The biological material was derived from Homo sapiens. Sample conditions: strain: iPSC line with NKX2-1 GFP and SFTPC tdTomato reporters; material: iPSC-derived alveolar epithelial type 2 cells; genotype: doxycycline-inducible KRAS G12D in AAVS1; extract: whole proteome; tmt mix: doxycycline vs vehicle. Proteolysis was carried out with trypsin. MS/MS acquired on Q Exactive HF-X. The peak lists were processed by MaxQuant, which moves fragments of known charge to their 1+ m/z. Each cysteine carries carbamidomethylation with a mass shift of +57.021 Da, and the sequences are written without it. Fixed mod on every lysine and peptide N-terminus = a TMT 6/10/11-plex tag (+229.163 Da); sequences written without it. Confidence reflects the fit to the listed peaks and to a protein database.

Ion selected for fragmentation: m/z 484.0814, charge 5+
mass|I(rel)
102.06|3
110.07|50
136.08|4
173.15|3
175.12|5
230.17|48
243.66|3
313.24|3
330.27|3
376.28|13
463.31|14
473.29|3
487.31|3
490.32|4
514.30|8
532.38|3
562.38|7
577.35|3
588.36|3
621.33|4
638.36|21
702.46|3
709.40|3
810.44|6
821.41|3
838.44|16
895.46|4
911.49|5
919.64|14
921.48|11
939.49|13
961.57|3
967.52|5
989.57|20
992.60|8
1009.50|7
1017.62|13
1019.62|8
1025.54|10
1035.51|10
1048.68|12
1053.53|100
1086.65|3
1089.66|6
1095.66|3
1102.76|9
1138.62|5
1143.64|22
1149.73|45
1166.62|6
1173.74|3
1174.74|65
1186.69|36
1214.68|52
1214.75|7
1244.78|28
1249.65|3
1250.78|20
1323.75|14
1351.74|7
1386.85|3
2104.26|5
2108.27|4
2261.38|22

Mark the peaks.
376.28 y1 +K
463.31 y2 +S
562.38 y3 +V
919.64 y4 +K
1048.68 y5 +E
1149.73 y6 +T
1250.78 y7 +T
638.36 b3 +RHD
709.40 b4 +A
838.44 b5 +E
939.49 b6 +T
1053.53 b7 +N
1166.62 b8 +I
621.33 b3-NH3
821.41 b5-NH3
921.48 b6-H2O
1035.51 b7-H2O
1249.65 b9-H2O
810.44 a5
911.49 a6
1025.54 a7
1138.62 a8
487.31 int EK
588.36 int TEK
102.06 Imm-E
110.07 Imm-H
230.17 whole tag

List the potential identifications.
RHDAETNITTEKVSK
Confidence: 99%

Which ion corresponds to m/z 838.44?
The peak at m/z 838.44 comes from b5, that is, the first 5 residues (RHDAE), charge 1+.

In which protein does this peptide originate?
Kinesin-like protein KIF1A (KIF1A, Q12756), residues 229 to 243.

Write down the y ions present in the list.
y1, y2, y3, y4, y5, y6 and y7.